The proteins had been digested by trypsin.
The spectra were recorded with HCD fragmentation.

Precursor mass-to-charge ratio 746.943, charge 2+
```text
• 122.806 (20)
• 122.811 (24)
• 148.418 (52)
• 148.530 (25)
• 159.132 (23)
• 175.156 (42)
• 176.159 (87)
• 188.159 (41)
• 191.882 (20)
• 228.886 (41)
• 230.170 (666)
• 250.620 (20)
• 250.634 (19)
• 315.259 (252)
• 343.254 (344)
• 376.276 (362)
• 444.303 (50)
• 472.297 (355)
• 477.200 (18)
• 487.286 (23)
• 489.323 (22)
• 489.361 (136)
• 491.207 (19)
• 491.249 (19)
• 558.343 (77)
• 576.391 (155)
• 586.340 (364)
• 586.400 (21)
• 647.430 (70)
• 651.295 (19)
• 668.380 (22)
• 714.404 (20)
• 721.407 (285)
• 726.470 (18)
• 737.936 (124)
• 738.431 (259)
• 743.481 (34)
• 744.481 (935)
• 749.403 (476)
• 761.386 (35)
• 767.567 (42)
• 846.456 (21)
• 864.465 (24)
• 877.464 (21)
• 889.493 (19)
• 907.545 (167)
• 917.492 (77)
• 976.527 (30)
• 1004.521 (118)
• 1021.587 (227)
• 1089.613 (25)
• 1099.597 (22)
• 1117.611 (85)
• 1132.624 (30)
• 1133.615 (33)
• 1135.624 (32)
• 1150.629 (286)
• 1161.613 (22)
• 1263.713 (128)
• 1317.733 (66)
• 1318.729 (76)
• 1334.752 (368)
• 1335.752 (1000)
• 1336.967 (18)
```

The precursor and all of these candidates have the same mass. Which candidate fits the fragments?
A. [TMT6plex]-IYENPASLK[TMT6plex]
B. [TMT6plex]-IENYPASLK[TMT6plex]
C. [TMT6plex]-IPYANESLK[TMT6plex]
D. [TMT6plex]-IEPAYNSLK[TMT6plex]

B, peptide [TMT6plex]-IENYPASLK[TMT6plex]. Ion matches (b and y): 12 for A, 16 for B, 8 for C and 10 for D.

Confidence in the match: 99%
Labelled peaks:
| m/z | ion |
|---|---|
| 376.276 | y1 |
| 489.361 | y2 |
| 576.391 | y3 |
| 647.430 | y4 |
| 744.481 | y5 |
| 907.545 | y6 |
| 1021.587 | y7 |
| 1150.629 | y8 |
| 343.254 | b1 |
| 472.297 | b2 |
| 586.340 | b3 |
| 749.403 | b4 |
| 846.456 | b5 |
| 917.492 | b6 |
| 1004.521 | b7 |
| 1117.611 | b8 |
| 726.470 | y5-18 |
| 1132.624 | y8-18 |
| 1099.597 | b8-18 |
| 315.259 | a1 |
| 444.303 | a2 |
| 558.343 | a3 |
| 721.407 | a4 |
| 889.493 | a6 |
| 976.527 | a7 |
| 1089.613 | a8 |
| 737.936 | precursor-18^2+ |
| 738.431 | precursor-17^2+ |
| 230.170 | intact tag |